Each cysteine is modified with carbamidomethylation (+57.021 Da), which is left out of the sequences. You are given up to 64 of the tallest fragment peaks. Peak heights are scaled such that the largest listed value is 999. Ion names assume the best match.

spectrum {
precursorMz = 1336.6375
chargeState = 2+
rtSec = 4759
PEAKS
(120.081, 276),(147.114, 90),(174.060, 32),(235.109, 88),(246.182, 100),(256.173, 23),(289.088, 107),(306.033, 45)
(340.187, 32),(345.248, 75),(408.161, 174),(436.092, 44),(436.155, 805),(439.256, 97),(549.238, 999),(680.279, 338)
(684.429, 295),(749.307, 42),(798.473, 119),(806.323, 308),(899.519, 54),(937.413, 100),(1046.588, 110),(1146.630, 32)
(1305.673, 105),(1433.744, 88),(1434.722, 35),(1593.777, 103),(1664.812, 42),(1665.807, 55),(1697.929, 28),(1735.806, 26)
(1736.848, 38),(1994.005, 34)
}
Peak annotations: 147.114 is y1 +K, 246.182 is y2 +V, 345.248 is y3 +V, 684.429 is y6 +PLE, 798.473 is y7 +N, 899.519 is y8 +T, 1046.588 is y9 +F, 1433.744 is y13, 1593.777 is y14 +C, 1664.812 is y15 +A, 174.060 is b1 +(ac)-M, 289.088 is b2 +D, 436.155 is b3 +F, 549.238 is b4 +L, 680.279 is b5 +M, 937.413 is b8 +SGL, 749.307 is b6-H2O, 806.323 is b7-H2O, 408.161 is a3, 340.187 is PLE internal, 439.256 is PLEV internal, 120.081 is immonium F, 1665.807 is y15 13C
Top candidate: (ac)-MDFLMSGLAACGACVFTNPLEVVK [0.99]
Monoisotopic mass: 2671.2518 Da
Share of listed intensity explained: 90%
Cleavages seen: 16 of 23
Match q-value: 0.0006
Protein match: Solute carrier family 25 member 35 (SLC25A35, Q3KQZ1)
Residues: 1-24
Species: Homo sapiens
Precursor neutral mass: 2671.260 Da

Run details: The sample was sourced from Homo sapiens. Conditions of this sample: run type: fraction series; material: kidney cortex biopsy, pooled; fraction: gel slice 18. Digestion of the proteins employed trypsin. The peptides were measured on Q Exactive HF.